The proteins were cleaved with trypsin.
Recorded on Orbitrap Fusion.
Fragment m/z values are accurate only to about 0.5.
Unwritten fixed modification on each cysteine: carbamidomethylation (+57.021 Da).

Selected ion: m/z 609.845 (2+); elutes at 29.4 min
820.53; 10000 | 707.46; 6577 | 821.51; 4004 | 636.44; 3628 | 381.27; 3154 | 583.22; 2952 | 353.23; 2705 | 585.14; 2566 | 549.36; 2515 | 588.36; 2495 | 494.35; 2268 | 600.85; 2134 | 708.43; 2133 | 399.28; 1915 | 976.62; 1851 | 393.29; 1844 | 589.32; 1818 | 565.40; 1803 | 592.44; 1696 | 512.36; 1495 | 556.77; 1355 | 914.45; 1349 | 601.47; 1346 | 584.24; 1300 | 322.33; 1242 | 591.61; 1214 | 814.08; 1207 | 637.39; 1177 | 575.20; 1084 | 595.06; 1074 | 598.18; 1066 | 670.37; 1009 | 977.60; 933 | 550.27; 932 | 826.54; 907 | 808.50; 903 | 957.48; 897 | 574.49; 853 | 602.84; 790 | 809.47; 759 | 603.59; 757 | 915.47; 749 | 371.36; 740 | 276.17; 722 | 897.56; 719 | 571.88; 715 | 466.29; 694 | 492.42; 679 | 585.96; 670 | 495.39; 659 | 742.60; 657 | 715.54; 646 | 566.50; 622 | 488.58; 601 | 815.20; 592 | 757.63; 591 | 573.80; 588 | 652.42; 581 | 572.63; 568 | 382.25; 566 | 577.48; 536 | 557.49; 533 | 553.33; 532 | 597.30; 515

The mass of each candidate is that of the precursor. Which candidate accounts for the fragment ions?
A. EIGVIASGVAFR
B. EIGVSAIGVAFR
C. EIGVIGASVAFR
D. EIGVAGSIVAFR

EIGVIASGVAFR, choice A. How many b and y ions does each candidate match? 15 for A, 12 for B, 11 for C and 9 for D.

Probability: 0.99
Interpreted peaks:
322.33 y2
393.29 y3
492.42 y4
549.36 y5
636.44 y6
707.46 y7
820.53 y8
976.62 y10
399.28 b4
512.36 b5
670.37 b7
826.54 b9
897.56 b10
381.27 b4-H2O
494.35 b5-H2O
565.40 b6-H2O
652.42 b7-H2O
808.50 b9-H2O
371.36 a4
600.85 p-H2O++
495.39 b5-H2O 13C
550.27 y5 13C
566.50 b6-H2O 13C
637.39 y6 13C
708.43 y7 13C
821.51 y8 13C
977.60 y10 13C